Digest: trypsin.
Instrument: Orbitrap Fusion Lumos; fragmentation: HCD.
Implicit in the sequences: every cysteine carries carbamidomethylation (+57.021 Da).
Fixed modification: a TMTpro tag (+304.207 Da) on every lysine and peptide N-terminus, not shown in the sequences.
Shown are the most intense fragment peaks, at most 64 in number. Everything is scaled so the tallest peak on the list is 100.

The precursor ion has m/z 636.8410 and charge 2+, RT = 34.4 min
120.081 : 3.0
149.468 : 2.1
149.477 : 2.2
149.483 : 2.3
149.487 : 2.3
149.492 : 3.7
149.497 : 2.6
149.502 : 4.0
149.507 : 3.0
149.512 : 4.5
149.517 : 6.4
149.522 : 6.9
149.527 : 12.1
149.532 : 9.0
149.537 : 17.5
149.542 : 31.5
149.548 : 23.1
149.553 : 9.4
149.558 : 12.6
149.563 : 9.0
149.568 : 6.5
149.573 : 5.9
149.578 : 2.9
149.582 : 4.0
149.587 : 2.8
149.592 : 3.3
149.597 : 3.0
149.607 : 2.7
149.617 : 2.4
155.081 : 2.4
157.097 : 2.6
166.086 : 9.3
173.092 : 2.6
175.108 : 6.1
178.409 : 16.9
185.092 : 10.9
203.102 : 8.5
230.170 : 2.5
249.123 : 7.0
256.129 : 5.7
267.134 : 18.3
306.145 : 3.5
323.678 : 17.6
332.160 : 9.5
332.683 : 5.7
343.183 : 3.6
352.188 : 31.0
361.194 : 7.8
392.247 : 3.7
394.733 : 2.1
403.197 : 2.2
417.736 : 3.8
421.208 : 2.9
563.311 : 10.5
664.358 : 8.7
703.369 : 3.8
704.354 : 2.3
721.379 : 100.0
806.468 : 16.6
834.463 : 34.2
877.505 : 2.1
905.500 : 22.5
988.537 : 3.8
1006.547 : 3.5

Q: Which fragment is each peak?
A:
166.086 y1
267.134 y2
392.247 b1
563.311 b3
664.358 b4
721.379 b5
834.463 b6
905.500 b7
1006.547 b8
249.123 y2-18
421.208 y4-18
703.369 b5-18
704.354 b5-17
988.537 b8-18
806.468 a6
877.505 a7
120.081 imm F

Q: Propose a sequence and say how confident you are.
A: SGNTGIATTF
Chance of being right: 99%
Runners-up: none found

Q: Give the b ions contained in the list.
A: b1, b3, b4, b5, b6, b7 and b8.